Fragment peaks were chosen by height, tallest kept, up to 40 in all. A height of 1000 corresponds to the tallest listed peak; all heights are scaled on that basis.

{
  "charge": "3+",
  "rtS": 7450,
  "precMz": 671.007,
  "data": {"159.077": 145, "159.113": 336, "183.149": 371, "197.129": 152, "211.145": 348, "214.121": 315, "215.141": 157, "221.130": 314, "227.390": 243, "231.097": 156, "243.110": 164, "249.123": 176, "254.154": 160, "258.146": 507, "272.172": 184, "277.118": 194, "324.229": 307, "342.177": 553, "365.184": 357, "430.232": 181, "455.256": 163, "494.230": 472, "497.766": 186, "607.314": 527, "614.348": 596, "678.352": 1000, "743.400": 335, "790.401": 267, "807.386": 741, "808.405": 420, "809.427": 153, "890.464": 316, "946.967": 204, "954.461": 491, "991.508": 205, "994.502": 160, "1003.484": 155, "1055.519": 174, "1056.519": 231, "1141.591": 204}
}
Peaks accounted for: [(365.184, "y3"), (494.230, "y4"), (607.314, "y5"), (678.352, "y6"), (807.386, "y7"), (954.461, "y8"), (1055.519, "y9"), (214.121, "b2"), (342.177, "b3"), (455.256, "b4"), (430.232, "y4-64"), (614.348, "y6-64"), (743.400, "y7-64"), (890.464, "y8-64"), (991.508, "y9-64")]
Putative peptide: VNQIGTLTETFEAIEM[Oxidation]AK
Reliability: 99%
Modifications: oxidation on M16; Elemental formula: C87H143N21O31S; Theoretical neutral mass: 2009.9980 Da; Backbone bonds with an ion: 10 of 17; From protein: Enolase (eno, Q04KG2); Species: Streptococcus pneumoniae; Measured neutral mass: 2009.999 Da

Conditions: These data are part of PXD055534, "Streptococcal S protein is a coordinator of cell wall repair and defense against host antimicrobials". Species of origin: Streptococcus pneumoniae D39. Cells grown in C+Y to OD600 0.2, detergent lysis and sonication, GFP-Trap pull-down; on-bead miST digestion (deoxycholate, chloroacetamide, Trypsin/LysC), SCX desalting; LC-MS/MS on Orbitrap Exploris 480. Sample conditions: strain: D39; material: cell lysate; medium: C+Y medium; time: exponential phase (OD600 0.2); extract: GFP-Trap pull-down. Enzyme used for proteolysis: trypsin. Instrument | Orbitrap Exploris 480.